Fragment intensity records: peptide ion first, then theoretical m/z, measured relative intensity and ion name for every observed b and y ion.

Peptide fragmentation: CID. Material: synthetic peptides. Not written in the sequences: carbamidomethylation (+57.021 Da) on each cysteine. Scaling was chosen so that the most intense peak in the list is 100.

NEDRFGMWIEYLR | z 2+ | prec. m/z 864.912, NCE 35
244.093 = 1 b(2)
288.203 = 1 y(2)
359.120 = 2 b(3)
360.159 = 1 b(6)++
440.240 = 1 y(6)++
451.266 = 13 y(3)
515.221 = 6 b(4)
518.719 = 2 b(8)++
534.271 = 1 y(8)++
575.261 = 2 b(9)++
580.309 = 4 y(4)
662.289 = 3 b(5)
685.856 = 100 y(10)++
693.393 = 8 y(5)
719.311 = 4 b(6)
743.369 = 85 y(11)++
777.856 = 3 b(12)++
807.890 = 5 y(12)++
850.351 = 7 b(7)
879.472 = 10 y(6)
1010.513 = 7 y(7)
1036.431 = 7 b(8)
1067.534 = 13 y(8)
1149.515 = 6 b(9)
1214.603 = 19 y(9)
1278.557 = 19 b(10)
1370.704 = 1 y(10)
1441.620 = 5 b(11)
1485.731 = 1 y(11)
1554.705 = 11 b(12)

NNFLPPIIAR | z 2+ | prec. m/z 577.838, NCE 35
175.119 = 1 y(1)
229.093 = 7 b(2)
246.156 = 1 y(2)
285.192 = 1 y(5)++
333.719 = 2 y(6)++
359.240 = 4 y(3)
376.162 = 39 b(3)
390.261 = 1 y(7)++
463.795 = 1 y(8)++
472.324 = 9 y(4)
489.246 = 45 b(4)
520.816 = 1 y(9)++
569.377 = 11 y(5)
586.298 = 1 b(5)
666.430 = 100 y(6)
683.351 = 1 b(6)
779.514 = 30 y(7)
796.435 = 1 b(7)
909.519 = 1 b(8)
926.582 = 14 y(8)
980.556 = 1 b(9)
1040.625 = 1 y(9)

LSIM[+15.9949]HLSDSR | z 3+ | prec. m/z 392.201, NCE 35
175.119 = 7 y(1)
189.093 = 1 y(3)++
201.123 = 9 b(2)
232.609 = 1 y(4)++
262.151 = 35 y(2)
289.151 = 5 y(5)++
299.655 = 4 b(5)++
314.207 = 3 b(3)
356.197 = 6 b(6)++
377.178 = 10 y(3)
399.713 = 3 b(7)++
431.198 = 20 y(7)++
457.226 = 28 b(8)++
461.243 = 2 b(4)
464.210 = 11 y(4)
487.740 = 36 y(8)++
500.742 = 4 b(9)++
531.256 = 100 y(9)++
577.294 = 3 y(5)
598.302 = 7 b(5)
711.386 = 1 b(6)
714.353 = 5 y(6)
798.418 = 1 b(7)
861.388 = 1 y(7)

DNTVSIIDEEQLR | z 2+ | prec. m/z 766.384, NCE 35
230.077 = 2 b(2)
288.203 = 5 y(2)
331.125 = 8 b(3)
395.190 = 1 y(6)++
416.262 = 10 y(3)
430.193 = 14 b(4)
451.733 = 1 y(7)++
508.275 = 1 y(8)++
517.225 = 4 b(5)
545.304 = 15 y(4)
551.791 = 1 y(9)++
601.325 = 1 y(10)++
630.309 = 11 b(6)
651.849 = 7 y(11)++
674.347 = 14 y(5)
743.393 = 18 b(7)
789.374 = 72 y(6)
858.420 = 4 b(8)
902.458 = 91 y(7)
987.463 = 5 b(9)
1015.542 = 21 y(8)
1102.574 = 100 y(9)
1116.505 = 5 b(10)
1201.642 = 8 y(10)
1244.564 = 6 b(11)
1302.690 = 3 y(11)
1357.648 = 9 b(12)

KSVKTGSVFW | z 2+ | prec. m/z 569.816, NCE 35
205.097 = 47 y(1)
216.134 = 5 b(2)
301.187 = 1 b(6)++
315.203 = 16 b(3)
352.166 = 96 y(2)
443.298 = 25 b(4)
451.234 = 4 y(3)
462.253 = 2 y(8)++
467.771 = 68 b(9)++
505.769 = 1 y(9)++
538.266 = 8 y(4)
544.345 = 9 b(5)
595.287 = 3 y(5)
601.367 = 5 b(6)
688.399 = 10 b(7)
696.335 = 13 y(6)
787.467 = 97 b(8)
824.430 = 16 y(7)
923.499 = 22 y(8)
934.536 = 100 b(9)
1010.531 = 96 y(9)

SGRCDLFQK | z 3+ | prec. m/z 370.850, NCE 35
138.089 = 1 y(2)++
145.061 = 1 b(2)
147.113 = 5 y(1)
151.085 = 1 b(3)++
211.624 = 6 y(3)++
231.100 = 1 b(4)++
268.166 = 5 y(4)++
275.171 = 7 y(2)
288.613 = 35 b(5)++
301.162 = 2 b(3)
345.155 = 47 b(6)++
405.694 = 7 y(6)++
418.690 = 5 b(7)++
422.240 = 100 y(3)
482.719 = 10 b(8)++
483.745 = 10 y(7)++
512.256 = 22 y(8)++
535.324 = 17 y(4)
576.219 = 11 b(5)
650.351 = 2 y(5)
689.304 = 5 b(6)
810.381 = 1 y(6)
836.372 = 1 b(7)

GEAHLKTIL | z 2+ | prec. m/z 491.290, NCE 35
187.071 = 16 b(2)
198.087 = 1 b(4)++
245.186 = 6 y(2)
258.108 = 2 b(3)
294.210 = 1 y(5)++
318.677 = 5 b(6)++
346.234 = 2 y(3)
362.739 = 21 y(6)++
369.201 = 6 b(7)++
395.167 = 13 b(4)
398.258 = 51 y(7)++
425.743 = 100 b(8)++
462.779 = 1 y(8)++
474.329 = 15 y(4)
508.251 = 20 b(5)
587.413 = 18 y(5)
636.346 = 26 b(6)
724.472 = 7 y(6)
737.394 = 11 b(7)
795.509 = 4 y(7)
850.478 = 12 b(8)
924.551 = 1 y(8)

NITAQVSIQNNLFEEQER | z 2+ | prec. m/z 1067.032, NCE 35
304.162 = 2 y(2)
329.182 = 1 b(3)
400.219 = 5 b(4)
432.220 = 18 y(3)
528.278 = 10 b(5)
561.263 = 35 y(4)
589.775 = 1 y(9)++
627.346 = 39 b(6)
690.305 = 56 y(5)
710.347 = 5 y(11)++
714.378 = 11 b(7)
803.397 = 3 y(13)++
827.462 = 18 b(8)
837.374 = 67 y(6)
867.426 = 10 y(14)++
902.945 = 16 y(15)++
950.458 = 25 y(7)
953.469 = 29 y(16)++
955.521 = 16 b(9)
1010.011 = 5 y(17)++
1069.564 = 1 b(10)
1178.544 = 60 y(9)
1183.607 = 8 b(11)
1296.691 = 28 b(12)
1306.602 = 93 y(10)
1419.686 = 28 y(11)
1443.759 = 17 b(13)
1506.718 = 100 y(12)
1572.802 = 13 b(14)
1605.787 = 23 y(13)
1701.844 = 8 b(15)
1733.845 = 9 y(14)
1804.882 = 3 y(15)
1829.903 = 4 b(16)
1905.930 = 1 y(16)
1958.945 = 4 b(17)

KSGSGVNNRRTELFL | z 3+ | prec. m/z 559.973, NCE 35
209.108 = 1 b(5)++
216.134 = 1 b(2)
273.156 = 1 b(3)
279.170 = 1 y(2)
360.188 = 1 b(4)
392.254 = 1 y(3)
417.209 = 1 b(5)
450.736 = 1 b(9)++
467.777 = 1 y(7)++
516.278 = 3 b(6)
521.297 = 1 y(4)
524.799 = 1 y(8)++
528.786 = 1 b(10)++
579.310 = 1 b(11)++
581.820 = 1 y(9)++
622.345 = 1 y(5)
630.321 = 1 b(7)
631.354 = 1 y(10)++
643.832 = 3 b(12)++
659.865 = 3 y(11)++
700.374 = 1 b(13)++
703.381 = 2 y(12)++
731.892 = 29 y(13)++
744.363 = 1 b(8)
775.408 = 100 y(14)++
900.465 = 1 b(9)
934.547 = 1 y(7)
1048.590 = 1 y(8)
1157.613 = 1 b(11)
1162.633 = 1 y(9)
1286.656 = 1 b(12)

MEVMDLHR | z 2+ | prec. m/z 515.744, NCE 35
175.119 = 6 y(1)
261.090 = 58 b(2)
270.648 = 1 y(4)++
312.178 = 12 y(2)
336.168 = 1 y(5)++
360.159 = 30 b(3)
385.703 = 47 y(6)++
425.262 = 19 y(3)
450.224 = 14 y(7)++
491.199 = 6 b(4)
540.289 = 34 y(4)
606.226 = 7 b(5)
671.329 = 75 y(5)
719.310 = 3 b(6)
770.398 = 100 y(6)
856.369 = 11 b(7)
899.440 = 15 y(7)